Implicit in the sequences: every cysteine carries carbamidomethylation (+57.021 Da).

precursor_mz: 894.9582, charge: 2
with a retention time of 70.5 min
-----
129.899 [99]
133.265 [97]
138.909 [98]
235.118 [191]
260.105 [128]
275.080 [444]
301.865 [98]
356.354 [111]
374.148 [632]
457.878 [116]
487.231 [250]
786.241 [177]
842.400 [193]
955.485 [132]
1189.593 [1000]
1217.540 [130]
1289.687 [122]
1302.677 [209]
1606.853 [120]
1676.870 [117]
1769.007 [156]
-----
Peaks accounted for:
- y8, 842.400
- y9, 955.485
- y11, 1189.593
- y12, 1302.677
- b2, 275.080
- b3, 374.148
- b4, 487.231
- int(PH), 235.118
- int(CV), 260.105
Peptide candidates:
1) NCVILPHIASASYSTR - high, 90%
PTMs: only the fixed ones; Formula: C77H125N23O24S; Species: Sparus aurata; Observed mass: 1787.902 Da; Residues whose order the peaks leave open: N1-C2, P6-H7, A9-R16

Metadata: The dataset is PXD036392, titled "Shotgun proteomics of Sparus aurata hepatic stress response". The sample comes from Sparus aurata. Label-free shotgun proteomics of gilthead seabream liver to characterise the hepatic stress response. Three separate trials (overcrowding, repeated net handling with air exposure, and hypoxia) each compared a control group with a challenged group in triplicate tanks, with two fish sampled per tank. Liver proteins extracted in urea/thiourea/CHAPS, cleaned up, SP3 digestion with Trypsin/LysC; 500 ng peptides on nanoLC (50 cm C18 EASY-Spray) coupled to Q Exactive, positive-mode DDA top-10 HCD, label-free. Recorded for this sample: material: liver; trial: net handling; time: 45 days. The digesting enzyme was trypsin. The peptides were measured on Q Exactive.